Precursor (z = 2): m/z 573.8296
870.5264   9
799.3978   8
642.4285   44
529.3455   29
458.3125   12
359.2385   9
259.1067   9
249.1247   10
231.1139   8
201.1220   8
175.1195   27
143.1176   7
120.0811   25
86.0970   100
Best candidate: EFDIIAVLAR
Estimated confidence: secure, 99%
Modifications: none | Calculated monoisotopic mass: 1145.6445 Da | Precursor error: +0.2 ppm | Backbone bonds with an ion: 6 of 9 | Measured neutral mass: 1145.645 Da | Order not shown by the fragments: E1-F2, D3-I4, L8-A9
Assigned peaks: 175.1195 is y1 | 359.2385 is y3 | 458.3125 is y4 | 529.3455 is y5 | 642.4285 is y6 | 870.5264 is y8 | 259.1067 is b2-H2O | 249.1247 is a2 | 86.0970 is immonium L/I | 120.0811 is immonium F

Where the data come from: Taxonomy: Microbacterium sp. Peptides were produced with trypsin as the protease. Mass spectrometer: Q Exactive HF.